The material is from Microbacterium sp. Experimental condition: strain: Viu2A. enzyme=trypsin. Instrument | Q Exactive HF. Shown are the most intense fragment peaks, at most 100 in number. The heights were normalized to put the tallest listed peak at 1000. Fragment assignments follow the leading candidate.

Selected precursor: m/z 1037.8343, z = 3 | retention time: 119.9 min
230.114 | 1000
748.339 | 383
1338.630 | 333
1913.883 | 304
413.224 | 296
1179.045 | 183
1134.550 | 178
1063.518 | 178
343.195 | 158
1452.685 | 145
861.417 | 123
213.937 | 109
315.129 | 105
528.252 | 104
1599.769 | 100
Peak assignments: y3 (413.22), y4 (528.25), y6 (748.34), y7 (861.42), y9 (1063.52), y10 (1134.55), y12 (1338.63), y13 (1452.69), y14 (1599.77), y17 (1913.88), b2 (230.11), b3 (343.20), QDA internal (315.13)
Candidate: TQLQDAVPMTLGQEFNGFATTLGYDHTR
How sure: 90%
Modifications: none; Molecular formula: C136H207N37O45S; Monoisotopic mass: 3110.4767 Da; Matched intensity: 92%; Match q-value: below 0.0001; Observed mass: 3110.481 Da; Residues the ladder does not order: T1-Q2, Q4-L11, G12-E14, G17-F18, G23-Y24, H26-R28